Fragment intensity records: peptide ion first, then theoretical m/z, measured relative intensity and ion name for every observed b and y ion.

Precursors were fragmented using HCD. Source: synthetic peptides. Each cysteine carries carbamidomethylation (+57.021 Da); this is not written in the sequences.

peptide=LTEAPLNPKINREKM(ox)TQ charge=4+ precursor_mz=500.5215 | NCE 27
147.076   0.060 y1,
215.139   0.270 b2,
248.124   0.030 y2,
344.182   0.020 b3,
420.896   0.030 y10(3+),
458.910   0.020 y11(3+),
496.605   0.030 y12(3+),
518.266   0.020 y8(2+),
528.956   1.000 y13(3+),
552.635   0.530 y14(3+),
595.649   0.260 y15(3+),
629.332   0.300 y16(3+),
630.840   0.260 y10(2+),
687.862   0.150 y11(2+),
744.404   0.090 y12(2+),
792.930   0.670 y13(2+),
828.448   0.330 y14(2+),
892.970   0.030 y15(2+)

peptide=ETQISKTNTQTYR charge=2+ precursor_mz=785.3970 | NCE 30
175.119   0.090 y1,
231.098   0.030 b2,
338.182   0.050 y2,
359.156   0.450 b3,
439.230   0.080 y3,
472.240   0.100 b4,
506.265   0.030 y8(2+),
549.781   0.120 y9(2+),
559.272   0.030 b5,
567.289   0.060 y4,
606.323   0.120 y10(2+),
668.336   0.100 y5,
670.352   0.210 y11(2+),
720.876   0.220 y12(2+),
782.379   0.220 y6,
788.415   0.040 b7,
883.427   0.650 y7,
902.458   0.020 b8,
1011.522   0.320 y8,
1098.554   1.000 y9,
1211.638   0.280 y10,
1339.696   0.050 y11

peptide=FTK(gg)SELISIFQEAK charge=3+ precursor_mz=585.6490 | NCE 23
147.113   0.030 y1,
218.150   0.030 y2,
249.123   0.030 b2,
311.663   0.040 y5(2+),
347.193   0.030 y3,
368.205   0.080 y6(2+),
410.714   0.130 b6(2+),
411.721   0.170 y7(2+),
467.256   0.140 b7(2+),
468.263   0.140 y8(2+),
475.251   0.100 y4,
491.261   0.020 b3,
510.772   0.120 b8(2+),
524.805   0.010 y9(2+),
567.314   0.040 b9(2+),
578.293   0.010 b4,
622.320   0.740 y5,
707.336   0.060 b5,
735.404   0.250 y6,
753.912   0.050 y12(2+),
769.398   0.010 b12(2+),
804.436   0.050 y13(2+),
804.917   0.030 b13(2+),
820.420   0.660 b6,
822.436   1.000 y7,
933.504   0.190 b7,
935.520   0.110 y8,
1020.536   0.100 b8,
1133.620   0.030 b9

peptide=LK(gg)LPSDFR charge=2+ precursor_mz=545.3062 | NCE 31
175.119   0.040 y1,
311.153   0.010 y5(2+),
322.187   0.470 y2,
327.203   0.020 b5(2+),
356.229   0.270 b2,
469.313   0.190 b3,
488.764   0.060 y7(2+),
524.246   0.030 y4,
621.299   1.000 y5,
734.383   0.850 y6,
768.425   0.030 b6,
976.521   0.070 y7

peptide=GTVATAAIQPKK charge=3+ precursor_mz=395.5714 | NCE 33
147.113   0.170 y1,
159.076   0.180 b2,
186.634   0.010 y3(2+),
258.145   0.030 b3,
275.208   0.120 y2,
307.205   0.030 y5(2+),
329.182   0.020 b4,
342.724   0.060 y6(2+),
372.261   1.000 y3,
378.242   0.070 y7(2+),
428.766   0.080 y8(2+),
464.285   0.040 y9(2+),
500.319   0.110 y4,
613.403   0.240 y5,
684.440   0.520 y6,
755.477   0.400 y7,
856.525   0.140 y8,
927.562   0.060 y9

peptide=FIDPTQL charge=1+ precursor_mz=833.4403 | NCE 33
260.160   0.460 y2,
261.160   0.090 b2,
361.208   0.240 y3,
376.187   0.340 b3,
458.261   1.000 y4,
473.239   0.050 b4,
573.288   0.210 y5,
574.287   0.070 b5,
702.346   0.070 b6